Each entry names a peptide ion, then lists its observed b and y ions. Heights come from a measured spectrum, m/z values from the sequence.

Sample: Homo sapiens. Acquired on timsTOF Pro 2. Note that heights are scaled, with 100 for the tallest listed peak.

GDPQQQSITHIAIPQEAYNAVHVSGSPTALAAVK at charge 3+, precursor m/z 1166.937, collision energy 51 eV
526.226 / 100.0 <b5>
619.349 / 47.8 <y13++>
654.284 / 90.3 <b6>
854.400 / 22.1 <b8>
907.955 / 44.2 <b17++>
914.531 / 54.0 <y10>
955.448 / 62.8 <b9>
1001.563 / 67.2 <y11>
1272.682 / 90.3 <y25++>
1389.712 / 74.3 <b13>

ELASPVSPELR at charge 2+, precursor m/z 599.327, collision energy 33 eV
314.171 / 21.3 <b3>
401.203 / 11.8 <b4>
498.256 / 9.3 <b5>
514.298 / 22.1 <y4>
597.324 / 9.5 <b6>
601.330 / 33.3 <y5>
700.399 / 15.7 <y6>
781.409 / 7.3 <b8>
797.452 / 100.0 <y7>
884.484 / 30.5 <y8>
955.521 / 10.1 <y9>

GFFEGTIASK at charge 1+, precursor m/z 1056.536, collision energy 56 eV
352.166 / 75.1 <b3>
418.266 / 100.0 <y4>
481.208 / 61.7 <b4>
538.230 / 34.2 <b5>
639.277 / 12.4 <b6>
705.378 / 42.0 <y7>
752.361 / 53.4 <b7>
823.398 / 40.9 <b8>
910.430 / 32.1 <b9>
999.515 / 52.3 <y9>

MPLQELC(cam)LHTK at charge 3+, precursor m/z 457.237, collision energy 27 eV
342.185 / 46.5 <b3>
385.219 / 69.4 <y3>
470.243 / 49.7 <b4>
498.303 / 100.0 <y4>
571.305 / 86.9 <y9++>
599.286 / 61.8 <b5>
619.832 / 9.8 <y10++>
658.334 / 83.1 <y5>
771.418 / 31.2 <y6>
900.461 / 36.1 <y7>
1028.519 / 62.8 <y8>
1141.603 / 32.3 <y9>

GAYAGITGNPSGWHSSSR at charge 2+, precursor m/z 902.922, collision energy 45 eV
436.215 / 52.3 <y4>
533.272 / 50.0 <b6>
573.274 / 59.9 <y5>
634.320 / 34.3 <b7>
759.353 / 64.0 <y6>
805.384 / 100.0 <b9>
816.375 / 38.4 <y7>
903.407 / 32.0 <y8>
1000.460 / 39.5 <y9>
1114.502 / 24.4 <y10>
1171.524 / 18.0 <y11>
1272.572 / 45.3 <y12>
1385.656 / 38.4 <y13>

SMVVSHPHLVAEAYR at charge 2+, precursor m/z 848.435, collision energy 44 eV
318.148 / 35.9 <b3>
338.182 / 100.0 <y2>
504.249 / 58.5 <b5>
641.308 / 42.0 <b6>
708.367 / 47.5 <y6>
958.510 / 75.1 <y8>
1055.563 / 43.1 <y9>
1279.654 / 44.8 <y11>

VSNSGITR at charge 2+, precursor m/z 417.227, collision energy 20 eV
276.167 / 26.1 <y2>
388.183 / 23.3 <b4>
389.251 / 28.0 <y3>
445.204 / 57.7 <b5>
446.272 / 50.6 <y4>
533.304 / 31.8 <y5>
558.288 / 23.5 <b6>
647.347 / 75.3 <y6>
734.379 / 100.0 <y7>

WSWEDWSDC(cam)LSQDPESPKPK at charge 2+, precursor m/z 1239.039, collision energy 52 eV
469.313 / 100.0 <y4>
556.345 / 66.7 <y5>
589.241 / 85.3 <b4>
704.267 / 96.9 <b5>
782.441 / 82.2 <y7>
890.347 / 24.8 <b6>
897.468 / 52.0 <y8>
1092.406 / 29.5 <b8>
1112.558 / 30.2 <y10>
1385.673 / 18.6 <y12>